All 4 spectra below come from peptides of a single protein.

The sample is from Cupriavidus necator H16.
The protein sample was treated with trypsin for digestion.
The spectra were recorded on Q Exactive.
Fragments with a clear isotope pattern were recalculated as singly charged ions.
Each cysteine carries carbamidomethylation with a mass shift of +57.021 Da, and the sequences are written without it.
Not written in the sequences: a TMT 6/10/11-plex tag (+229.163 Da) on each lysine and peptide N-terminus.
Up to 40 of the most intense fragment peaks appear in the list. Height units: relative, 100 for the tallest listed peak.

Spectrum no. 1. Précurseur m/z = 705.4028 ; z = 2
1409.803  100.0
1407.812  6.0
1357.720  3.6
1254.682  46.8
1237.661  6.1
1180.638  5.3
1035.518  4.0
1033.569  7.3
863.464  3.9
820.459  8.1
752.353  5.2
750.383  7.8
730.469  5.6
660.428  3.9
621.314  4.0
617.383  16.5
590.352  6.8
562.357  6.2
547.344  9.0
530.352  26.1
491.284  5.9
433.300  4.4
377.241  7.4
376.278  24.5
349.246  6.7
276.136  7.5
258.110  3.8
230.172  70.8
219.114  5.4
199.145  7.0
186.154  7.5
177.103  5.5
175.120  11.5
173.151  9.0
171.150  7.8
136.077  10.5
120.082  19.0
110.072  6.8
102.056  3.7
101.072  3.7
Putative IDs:
1) FGGVCLGNK: 0.98
Annotation: 120.082 immonium F, 230.172 whole tag, 349.246 a1, 376.278 y1, 377.241 b1, 491.284 b3, 547.344 y3, 562.357 a4, 590.352 b4, 660.428 y4, 750.383 b5, 820.459 y5, 863.464 b6, 1033.569 y8, 1409.803 parent

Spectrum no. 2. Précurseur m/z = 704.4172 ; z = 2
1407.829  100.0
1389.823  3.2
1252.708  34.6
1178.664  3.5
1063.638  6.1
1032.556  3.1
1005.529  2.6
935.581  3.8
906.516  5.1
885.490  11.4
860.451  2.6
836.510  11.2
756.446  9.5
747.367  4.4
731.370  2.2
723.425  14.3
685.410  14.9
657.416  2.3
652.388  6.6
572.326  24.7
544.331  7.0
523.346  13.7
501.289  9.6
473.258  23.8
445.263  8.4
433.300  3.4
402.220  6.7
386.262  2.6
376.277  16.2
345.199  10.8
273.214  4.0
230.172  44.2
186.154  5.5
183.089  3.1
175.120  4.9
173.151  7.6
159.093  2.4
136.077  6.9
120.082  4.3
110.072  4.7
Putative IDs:
1) DGAVIAEFK: 0.99
Annotation: 120.082 immonium F, 230.172 whole tag, 345.199 b1, 376.277 y1, 402.220 b2, 445.263 a3, 473.258 b3, 523.346 y2, 544.331 a4, 572.326 b4, 652.388 y3, 657.416 a5, 685.410 b5, 723.425 y4, 756.446 b6, 836.510 y5, 885.490 b7, 935.581 y6, 1032.556 b8, 1063.638 y8, 1407.829 parent

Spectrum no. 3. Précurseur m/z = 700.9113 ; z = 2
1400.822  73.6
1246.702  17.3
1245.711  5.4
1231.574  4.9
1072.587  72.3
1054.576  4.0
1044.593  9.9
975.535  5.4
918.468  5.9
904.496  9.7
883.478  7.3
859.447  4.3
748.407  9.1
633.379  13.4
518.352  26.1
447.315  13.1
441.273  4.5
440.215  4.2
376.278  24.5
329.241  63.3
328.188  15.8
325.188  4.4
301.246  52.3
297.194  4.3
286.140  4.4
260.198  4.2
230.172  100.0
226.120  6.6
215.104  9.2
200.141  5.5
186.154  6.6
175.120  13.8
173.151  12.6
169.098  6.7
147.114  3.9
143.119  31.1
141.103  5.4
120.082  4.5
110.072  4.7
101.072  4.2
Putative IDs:
1) VPAGVDDAAK: 0.99
Annotation: 141.103 internal PA-CO, 169.098 internal PA, 215.104 internal VD, 226.120 internal PAG, 230.172 whole tag, 301.246 a1, 325.188 internal PAGV, 329.241 b1, 376.278 y1, 440.215 internal PAGVD, 447.315 y2, 518.352 y3, 633.379 y4, 748.407 y5, 883.478 b7, 904.496 y7, 975.535 y8, 1054.576 y9-H2O, 1072.587 y9, 1400.822 parent

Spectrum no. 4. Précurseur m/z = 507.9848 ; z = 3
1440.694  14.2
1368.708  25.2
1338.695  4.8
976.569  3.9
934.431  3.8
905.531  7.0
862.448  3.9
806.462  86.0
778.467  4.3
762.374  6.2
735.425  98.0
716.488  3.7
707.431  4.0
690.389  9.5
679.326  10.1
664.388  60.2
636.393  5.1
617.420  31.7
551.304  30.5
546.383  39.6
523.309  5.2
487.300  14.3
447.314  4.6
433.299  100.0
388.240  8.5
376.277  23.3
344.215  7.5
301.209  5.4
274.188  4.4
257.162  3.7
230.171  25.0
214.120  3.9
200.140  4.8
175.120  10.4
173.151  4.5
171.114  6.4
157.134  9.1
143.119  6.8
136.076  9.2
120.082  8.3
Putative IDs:
1) ASYLAAVALGK: 0.99
Annotation: 136.076 immonium Y, 143.119 internal AV-CO, 171.114 internal AV, 230.171 whole tag, 301.209 b1, 376.277 y1, 388.240 b2, 433.299 y2, 523.309 a3, 546.383 y3, 551.304 b3, 617.420 y4, 636.393 a4, 664.388 b4, 707.431 a5, 716.488 y5, 735.425 b5, 778.467 a6, 806.462 b6, 905.531 b7, 976.569 b8

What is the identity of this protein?
Aconitate hydratase B (acnB, Q0K3Q9).

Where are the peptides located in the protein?
VPAGVDDAAK (53-62), ASYLAAVALGK (65-75), FGGVCLGNK (271-279), DGAVIAEFK (321-329).

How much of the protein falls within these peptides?
A total of 39 of 863 residues (5%).